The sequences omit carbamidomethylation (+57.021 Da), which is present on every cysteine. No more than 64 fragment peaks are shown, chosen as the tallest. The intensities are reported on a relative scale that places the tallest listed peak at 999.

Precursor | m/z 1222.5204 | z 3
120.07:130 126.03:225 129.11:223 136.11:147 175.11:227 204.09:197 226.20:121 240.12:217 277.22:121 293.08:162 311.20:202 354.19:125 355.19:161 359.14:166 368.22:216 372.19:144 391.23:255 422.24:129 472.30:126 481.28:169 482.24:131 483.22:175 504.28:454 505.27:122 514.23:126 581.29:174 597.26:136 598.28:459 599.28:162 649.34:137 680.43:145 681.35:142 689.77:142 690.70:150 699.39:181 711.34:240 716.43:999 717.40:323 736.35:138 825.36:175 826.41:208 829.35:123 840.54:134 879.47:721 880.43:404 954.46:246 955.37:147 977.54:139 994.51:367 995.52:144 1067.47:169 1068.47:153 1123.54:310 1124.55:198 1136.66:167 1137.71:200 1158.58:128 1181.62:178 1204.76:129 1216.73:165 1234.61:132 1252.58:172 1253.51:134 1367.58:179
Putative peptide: QQDQDLDEINKSFISSGDYDDEEDYPDLSER 0.90
Calculated mass: 3664.5449 Da | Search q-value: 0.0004 | From protein: EF-hand domain-containing protein (A0A913Y813) | Location: 17-47 | Precursor neutral mass: 3664.539 Da
Assigned peaks: 175.11 is y1; 391.23 is y3; 504.28 is y4; 716.43 is y6; 879.47 is y7; 994.51 is y8; 1123.54 is y9; 1252.58 is y10; 1367.58 is y11; 372.19 is b3; 699.39 is y6-NH3; 240.12 is b2-NH3; 354.19 is b3-H2O; 355.19 is b3-NH3; 483.22 is b4-NH3; 597.26 is b5-H2O; 598.28 is b5-NH3; 711.34 is b6-NH3; 825.36 is b7-H2O; 826.41 is b7-NH3; 954.46 is b8-H2O; 1067.47 is b9-H2O; 1181.62 is b10-H2O; 472.30 is a4; 1216.73 is precursor-H2O+++; 120.07 is imm. F; 136.11 is imm. Y; 505.27 is y4 13C; 599.28 is b5-NH3 13C; 717.40 is y6 13C; 880.43 is y7 13C; 995.52 is y8 13C; 1124.55 is y9 13C; 1253.51 is y10 13C

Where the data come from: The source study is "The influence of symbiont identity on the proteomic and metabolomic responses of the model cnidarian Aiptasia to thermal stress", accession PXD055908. The sample material stems from Exaiptasia diaphana. Sample conditions: material: host tissue fraction (symbionts removed). Proteins were proteolysed with trypsin. Tandem mass spectra were obtained on Orbitrap Fusion Lumos by means of HCD fragmentation. Expect fragment mass errors of up to 0.5 m/z.